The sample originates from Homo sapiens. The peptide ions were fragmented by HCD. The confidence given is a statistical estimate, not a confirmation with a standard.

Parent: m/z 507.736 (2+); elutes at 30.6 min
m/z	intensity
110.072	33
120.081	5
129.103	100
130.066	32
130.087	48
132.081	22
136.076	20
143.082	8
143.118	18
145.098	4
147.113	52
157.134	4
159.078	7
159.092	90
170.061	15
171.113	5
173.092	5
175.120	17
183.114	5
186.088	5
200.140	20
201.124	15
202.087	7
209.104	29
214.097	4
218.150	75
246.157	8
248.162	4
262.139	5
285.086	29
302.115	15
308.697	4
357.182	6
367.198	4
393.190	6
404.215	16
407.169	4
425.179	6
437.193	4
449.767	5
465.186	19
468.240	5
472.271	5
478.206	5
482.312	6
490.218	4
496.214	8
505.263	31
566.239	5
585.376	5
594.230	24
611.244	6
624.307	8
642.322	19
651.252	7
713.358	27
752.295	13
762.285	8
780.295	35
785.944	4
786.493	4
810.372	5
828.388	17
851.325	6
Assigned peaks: y1 at 147.113, y2 at 218.150, y4 at 404.215, y5 at 505.263, y6 at 642.322, y7 at 713.358, y7(2+) at 357.182, y8 at 828.388, b2 at 302.115, y1-H2O at 129.103, y1-NH3 at 130.087, y2-H2O at 200.140, y2-NH3 at 201.124, y6-H2O at 624.307, y8-H2O at 810.372, int TG at 159.078, int AH at 209.104, int DAHT at 425.179, imm. H at 110.072, imm. W at 159.092
Matches: {"WDAHTGEAK": "99%"}
Modifications: none
Formula: C44H63N13O15
Calculated monoisotopic mass: 1013.4567 Da
Matched intensity: 60%
Bond coverage: 7 of 8
Observed mass: 1013.457 Da